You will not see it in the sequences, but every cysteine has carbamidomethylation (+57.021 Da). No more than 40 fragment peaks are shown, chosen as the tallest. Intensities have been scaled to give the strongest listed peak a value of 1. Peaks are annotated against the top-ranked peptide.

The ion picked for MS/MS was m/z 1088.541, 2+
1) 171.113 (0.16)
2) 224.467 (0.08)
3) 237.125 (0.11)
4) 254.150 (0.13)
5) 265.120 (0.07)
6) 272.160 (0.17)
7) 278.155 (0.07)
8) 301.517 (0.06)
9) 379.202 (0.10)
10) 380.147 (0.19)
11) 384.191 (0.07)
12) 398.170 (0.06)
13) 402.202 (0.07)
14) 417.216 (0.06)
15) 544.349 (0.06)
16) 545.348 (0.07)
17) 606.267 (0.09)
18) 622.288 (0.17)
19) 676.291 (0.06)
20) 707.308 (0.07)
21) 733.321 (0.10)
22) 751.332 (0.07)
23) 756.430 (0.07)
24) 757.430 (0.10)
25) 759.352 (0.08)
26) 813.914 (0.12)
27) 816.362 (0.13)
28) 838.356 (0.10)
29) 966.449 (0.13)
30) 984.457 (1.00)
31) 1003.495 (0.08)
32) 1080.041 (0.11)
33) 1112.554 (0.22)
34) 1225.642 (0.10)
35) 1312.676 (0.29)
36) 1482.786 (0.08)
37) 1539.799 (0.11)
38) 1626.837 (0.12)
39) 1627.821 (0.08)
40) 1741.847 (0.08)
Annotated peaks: b2 171.113; int TY-CO 237.125; b3-H2O 254.150; int TY 265.120; b3 272.160; y2 278.155; y3 379.202; int TYD 380.147; b4-H2O 417.216; int PAGHNE 606.267; y5 622.288; b7-H2O 676.291; b8-H2O 733.321; b8 751.332; y6 759.352; y16 2+ 813.914; y7 816.362; y9-H2O 966.449; y9 984.457; y19 2+ 1003.495; prec-NH3 2+ 1080.041; y10 1112.554; y11 1225.642; y12 1312.676; y14 1482.786; y15 1539.799; y16 1626.837; y17 1741.847
Candidates: {"GITYDSGGISLKPAGHNETMK": "high, 99%"}
Modifications: none
Formula: C93H150N26O32S
Calculated monoisotopic mass: 2175.0630 Da
Backbone bonds with an ion: 16 of 20
Protein match: Probable cytosol aminopeptidase (pepA, A0ABY6I793)
Residues: 266-286
Organism: Streptomyces peucetius

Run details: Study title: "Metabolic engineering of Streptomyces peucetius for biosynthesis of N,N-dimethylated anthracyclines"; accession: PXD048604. The specimen is from Streptomyces peucetius subsp. caesius. Proteolysis was carried out with trypsin. Peptides were fragmented with HCD and the spectra were recorded on Q Exactive HF.